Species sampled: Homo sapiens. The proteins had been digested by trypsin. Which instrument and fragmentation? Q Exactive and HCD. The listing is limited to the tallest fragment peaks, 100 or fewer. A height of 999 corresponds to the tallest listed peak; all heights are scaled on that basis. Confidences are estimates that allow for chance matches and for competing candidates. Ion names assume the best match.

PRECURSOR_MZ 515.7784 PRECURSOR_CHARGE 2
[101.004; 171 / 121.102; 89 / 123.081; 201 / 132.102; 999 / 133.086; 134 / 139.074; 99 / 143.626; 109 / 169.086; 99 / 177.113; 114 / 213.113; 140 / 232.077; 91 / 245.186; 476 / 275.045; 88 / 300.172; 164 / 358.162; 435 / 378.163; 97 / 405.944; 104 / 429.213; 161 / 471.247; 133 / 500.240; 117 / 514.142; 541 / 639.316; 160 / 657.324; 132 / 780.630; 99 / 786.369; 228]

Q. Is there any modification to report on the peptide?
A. Modifications to report: none.

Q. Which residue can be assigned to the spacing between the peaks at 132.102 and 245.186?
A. A difference of 113.084 is observed; it matches leucine or isoleucine (L/I), residue mass 113.084.

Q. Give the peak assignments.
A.
132.102,y1+
245.186,y2+
358.162,b3+
786.369,b6+
300.172,internal IW
429.213,internal IWE
639.316,b5-H2O+
471.247,b4+
657.324,b5+

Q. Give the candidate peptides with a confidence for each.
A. EDLIWELL, 99%

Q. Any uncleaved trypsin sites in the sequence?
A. None present.

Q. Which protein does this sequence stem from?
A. Serotransferrin (TF, P02787), residues 279 to 286.

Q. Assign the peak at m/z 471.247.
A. The peak at m/z 471.247 belongs to b4+, i.e. the first 4 residues (EDLI), charge 1+.

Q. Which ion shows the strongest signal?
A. The annotation at m/z 132.102 is y1+, which stands for the last residue (L), charge 1+.